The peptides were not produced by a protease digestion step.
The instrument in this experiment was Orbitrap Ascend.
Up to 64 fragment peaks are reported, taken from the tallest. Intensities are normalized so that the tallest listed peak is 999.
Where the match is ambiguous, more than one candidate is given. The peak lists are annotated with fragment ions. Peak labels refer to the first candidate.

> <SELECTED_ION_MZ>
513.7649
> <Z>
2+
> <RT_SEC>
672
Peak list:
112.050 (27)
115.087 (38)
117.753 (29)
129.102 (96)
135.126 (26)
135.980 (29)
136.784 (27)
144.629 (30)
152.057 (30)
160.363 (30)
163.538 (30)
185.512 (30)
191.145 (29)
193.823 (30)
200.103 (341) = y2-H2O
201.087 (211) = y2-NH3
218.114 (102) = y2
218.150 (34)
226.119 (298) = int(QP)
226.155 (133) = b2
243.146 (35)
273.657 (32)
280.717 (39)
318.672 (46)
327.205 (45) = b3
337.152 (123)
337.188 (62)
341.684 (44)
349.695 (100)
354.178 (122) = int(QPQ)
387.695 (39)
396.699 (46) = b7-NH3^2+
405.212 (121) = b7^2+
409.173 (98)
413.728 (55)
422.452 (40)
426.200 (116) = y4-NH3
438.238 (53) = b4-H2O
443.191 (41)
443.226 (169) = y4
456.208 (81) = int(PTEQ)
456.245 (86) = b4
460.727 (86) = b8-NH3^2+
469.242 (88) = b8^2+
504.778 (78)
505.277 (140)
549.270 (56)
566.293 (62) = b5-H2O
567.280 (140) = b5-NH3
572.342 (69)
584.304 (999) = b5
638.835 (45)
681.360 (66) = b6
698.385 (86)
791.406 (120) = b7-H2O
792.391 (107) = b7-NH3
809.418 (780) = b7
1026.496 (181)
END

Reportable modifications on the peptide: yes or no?
Modifications to report: none.

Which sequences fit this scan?
KPTEQPQQA
Estimated confidence: confident
Other possibilities: none

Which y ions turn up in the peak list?
y2 and y4.

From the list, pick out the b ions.
b2, b3, b4, b5, b6, b7 and b8.